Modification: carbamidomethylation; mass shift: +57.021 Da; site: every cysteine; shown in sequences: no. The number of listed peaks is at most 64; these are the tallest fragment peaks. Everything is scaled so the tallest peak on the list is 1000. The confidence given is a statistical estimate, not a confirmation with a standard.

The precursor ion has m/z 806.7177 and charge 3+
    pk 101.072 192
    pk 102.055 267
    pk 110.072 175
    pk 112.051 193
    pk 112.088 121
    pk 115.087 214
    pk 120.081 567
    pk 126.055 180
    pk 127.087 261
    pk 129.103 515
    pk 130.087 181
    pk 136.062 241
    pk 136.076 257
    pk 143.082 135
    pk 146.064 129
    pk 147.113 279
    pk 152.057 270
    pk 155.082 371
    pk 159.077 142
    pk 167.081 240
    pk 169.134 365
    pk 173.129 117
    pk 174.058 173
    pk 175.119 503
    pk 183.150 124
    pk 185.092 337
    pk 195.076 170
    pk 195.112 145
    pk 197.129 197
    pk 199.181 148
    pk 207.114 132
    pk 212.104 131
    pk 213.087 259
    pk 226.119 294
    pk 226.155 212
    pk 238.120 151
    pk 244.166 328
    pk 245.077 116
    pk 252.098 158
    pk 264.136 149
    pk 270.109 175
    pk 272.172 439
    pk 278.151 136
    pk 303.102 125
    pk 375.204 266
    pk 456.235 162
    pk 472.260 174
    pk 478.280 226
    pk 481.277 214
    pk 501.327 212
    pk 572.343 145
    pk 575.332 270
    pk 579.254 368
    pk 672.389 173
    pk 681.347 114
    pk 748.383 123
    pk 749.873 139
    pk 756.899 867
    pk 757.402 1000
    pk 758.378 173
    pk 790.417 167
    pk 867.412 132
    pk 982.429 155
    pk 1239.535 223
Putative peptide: DPGPPPPT(ph)PPKTGYGYGSPQSLK (prob. 30%) / DPGPPPPTPPKTGYGYGS(ph)PQSLK (prob. 15%) / DPGPPPPTPPKTGY(ph)GYGSPQSLK (prob. 5%) / DPGPPPPTPPKTGYGY(ph)GSPQSLK (prob. 5%)
The site of the modification is ambiguous.
Neutral mass: 2417.131 Da
Peaks accounted for for the leading candidate:
    pk 101.072 192 <imm Q>
    pk 102.055 267 <?>
    pk 110.072 175 <?>
    pk 112.051 193 <?>
    pk 112.088 121 <?>
    pk 115.087 214 <?>
    pk 120.081 567 <?>
    pk 126.055 180 <?>
    pk 127.087 261 <?>
    pk 129.103 515 <y1-H2O>
    pk 130.087 181 <y1-NH3>
    pk 136.062 241 <?>
    pk 136.076 257 <imm Y>
    pk 143.082 135 <?>
    pk 146.064 129 <?>
    pk 147.113 279 <y1>
    pk 152.057 270 <?>
    pk 155.082 371 <?>
    pk 159.077 142 <?>
    pk 167.081 240 <?>
    pk 169.134 365 <?>
    pk 173.129 117 <?>
    pk 174.058 173 <?>
    pk 175.119 503 <?>
    pk 183.150 124 <?>
    pk 185.092 337 <a2>
    pk 195.076 170 <b2-H2O>
    pk 195.112 145 <?>
    pk 197.129 197 <?>
    pk 199.181 148 <?>
    pk 207.114 132 <?>
    pk 212.104 131 <?>
    pk 213.087 259 <b2>
    pk 226.119 294 <?>
    pk 226.155 212 <?>
    pk 238.120 151 <?>
    pk 244.166 328 <?>
    pk 245.077 116 <?>
    pk 252.098 158 <b3-H2O>
    pk 264.136 149 <?>
    pk 270.109 175 <b3>
    pk 272.172 439 <?>
    pk 278.151 136 <?>
    pk 303.102 125 <?>
    pk 375.204 266 <?>
    pk 456.235 162 <?>
    pk 472.260 174 <?>
    pk 478.280 226 <?>
    pk 481.277 214 <?>
    pk 501.327 212 <?>
    pk 572.343 145 <y5>
    pk 575.332 270 <?>
    pk 579.254 368 <?>
    pk 672.389 173 <?>
    pk 681.347 114 <?>
    pk 748.383 123 <?>
    pk 749.873 139 <?>
    pk 756.899 867 <?>
    pk 757.402 1000 <?>
    pk 758.378 173 <?>
    pk 790.417 167 <y15++>
    pk 867.412 132 <?>
    pk 982.429 155 <?>
    pk 1239.535 223 <?>

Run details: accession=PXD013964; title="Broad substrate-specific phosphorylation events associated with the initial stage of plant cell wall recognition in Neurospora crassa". The analysed material came from Neurospora crassa. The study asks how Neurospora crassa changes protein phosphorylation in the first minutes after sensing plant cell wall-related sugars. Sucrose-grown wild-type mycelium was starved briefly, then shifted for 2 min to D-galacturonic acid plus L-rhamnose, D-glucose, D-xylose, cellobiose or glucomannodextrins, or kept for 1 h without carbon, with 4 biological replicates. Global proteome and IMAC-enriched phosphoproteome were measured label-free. Protein cleavage by trypsin. Instrument | Q Exactive.